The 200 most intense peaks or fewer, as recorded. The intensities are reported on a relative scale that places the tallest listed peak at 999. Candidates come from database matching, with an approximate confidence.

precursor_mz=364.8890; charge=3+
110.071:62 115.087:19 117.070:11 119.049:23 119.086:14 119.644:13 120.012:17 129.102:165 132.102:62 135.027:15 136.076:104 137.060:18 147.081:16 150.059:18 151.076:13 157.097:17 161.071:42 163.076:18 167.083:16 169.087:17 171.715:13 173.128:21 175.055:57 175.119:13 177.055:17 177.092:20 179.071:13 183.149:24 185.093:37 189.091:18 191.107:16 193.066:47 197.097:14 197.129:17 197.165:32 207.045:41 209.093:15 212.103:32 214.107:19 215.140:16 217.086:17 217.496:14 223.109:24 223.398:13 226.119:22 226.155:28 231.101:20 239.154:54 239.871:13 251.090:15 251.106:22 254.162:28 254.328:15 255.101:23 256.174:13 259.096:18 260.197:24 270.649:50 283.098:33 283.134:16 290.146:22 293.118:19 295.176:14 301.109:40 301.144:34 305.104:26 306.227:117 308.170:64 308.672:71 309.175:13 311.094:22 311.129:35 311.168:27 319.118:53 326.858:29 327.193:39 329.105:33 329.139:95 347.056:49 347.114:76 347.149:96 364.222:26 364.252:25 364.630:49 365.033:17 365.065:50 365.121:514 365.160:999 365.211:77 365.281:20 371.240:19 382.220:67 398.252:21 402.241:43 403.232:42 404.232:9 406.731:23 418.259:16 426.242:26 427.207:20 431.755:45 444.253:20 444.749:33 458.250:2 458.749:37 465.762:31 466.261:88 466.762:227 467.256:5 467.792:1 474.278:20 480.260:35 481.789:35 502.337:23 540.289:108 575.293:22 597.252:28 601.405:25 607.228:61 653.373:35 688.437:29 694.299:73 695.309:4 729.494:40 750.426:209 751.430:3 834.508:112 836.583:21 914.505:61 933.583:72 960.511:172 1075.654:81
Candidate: KLTPIHDRI
Reliability: 0.90
PTMs: none | Chemical formula: C49H85N15O13 | Precursor mass error: +0.0 ppm | Intensity explained: 10% | Source protein: Proteasome subunit beta type-6 (PSMB6, P28072) | Protein positions: 67-75 | Taxon: Homo sapiens | Neutral mass: 1091.645 Da
Explained peaks:
y1 +I: 132.102
y3 +DR: 403.232
y4 +H: 540.289
y4²⁺: 270.649
y5 +I: 653.373
y5²⁺: 327.193
y6 +P: 750.426
y7²⁺ +T: 426.242
imm. H: 110.071
y3 iso1: 404.232
y6 iso1: 751.430

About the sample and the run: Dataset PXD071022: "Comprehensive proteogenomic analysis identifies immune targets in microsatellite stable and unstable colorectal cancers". Taxon: Homo sapiens. No protease was added before measurement. Spectra were acquired on Orbitrap Ascend.